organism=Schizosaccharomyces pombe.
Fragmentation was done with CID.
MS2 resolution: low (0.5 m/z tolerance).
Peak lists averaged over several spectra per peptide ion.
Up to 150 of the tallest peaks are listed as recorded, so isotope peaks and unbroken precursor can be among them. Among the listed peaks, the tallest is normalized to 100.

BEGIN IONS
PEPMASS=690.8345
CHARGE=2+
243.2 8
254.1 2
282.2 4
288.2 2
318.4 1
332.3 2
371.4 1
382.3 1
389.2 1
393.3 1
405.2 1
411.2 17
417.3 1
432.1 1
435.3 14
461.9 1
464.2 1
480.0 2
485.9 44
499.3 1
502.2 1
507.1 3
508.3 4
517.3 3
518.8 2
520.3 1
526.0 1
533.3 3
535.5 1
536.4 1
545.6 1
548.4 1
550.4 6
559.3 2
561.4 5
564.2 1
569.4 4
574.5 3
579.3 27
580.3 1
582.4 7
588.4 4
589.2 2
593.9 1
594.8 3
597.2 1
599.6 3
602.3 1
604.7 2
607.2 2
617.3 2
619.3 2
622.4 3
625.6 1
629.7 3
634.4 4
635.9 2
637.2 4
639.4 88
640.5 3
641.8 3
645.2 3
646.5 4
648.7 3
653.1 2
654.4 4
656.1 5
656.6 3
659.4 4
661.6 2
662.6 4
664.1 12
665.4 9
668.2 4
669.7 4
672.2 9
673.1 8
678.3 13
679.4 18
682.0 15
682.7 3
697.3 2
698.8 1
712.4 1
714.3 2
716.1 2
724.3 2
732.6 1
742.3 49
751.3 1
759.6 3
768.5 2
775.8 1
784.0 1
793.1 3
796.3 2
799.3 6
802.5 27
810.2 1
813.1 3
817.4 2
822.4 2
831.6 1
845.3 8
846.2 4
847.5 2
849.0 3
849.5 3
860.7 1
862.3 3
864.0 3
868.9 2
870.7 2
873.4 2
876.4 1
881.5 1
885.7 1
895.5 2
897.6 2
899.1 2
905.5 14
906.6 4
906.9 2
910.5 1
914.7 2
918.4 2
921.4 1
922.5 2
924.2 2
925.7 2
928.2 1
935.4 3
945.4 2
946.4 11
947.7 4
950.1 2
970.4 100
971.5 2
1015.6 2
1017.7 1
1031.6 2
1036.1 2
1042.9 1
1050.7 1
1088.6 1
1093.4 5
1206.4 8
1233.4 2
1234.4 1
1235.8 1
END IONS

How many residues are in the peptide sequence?
12 residues long.

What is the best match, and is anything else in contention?
- Q(-17.03)GLEPAYGFM(+15.99)IR, probability 0.99

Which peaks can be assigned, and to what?
970.4 is y8 | 639.4 is y5 | 742.3 is b7 | 485.9 is y8(2+) | 579.3 is b6 | 802.5 is y6 | 411.2 is b4 | 682.0 is precursor-H2O(2+) | 435.3 is y3 | 946.4 is b9 | 1206.4 is b11 | 582.4 is y4 | 799.3 is b8 | 1093.4 is b10 | 561.4 is b6-H2O | 508.3 is b5 | 282.2 is b3 | 640.5 is y5+i | 873.4 is y7 | 971.5 is y8+i | 580.3 is b6+i

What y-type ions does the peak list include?
y3, y4, y5, y6, y7 and y8.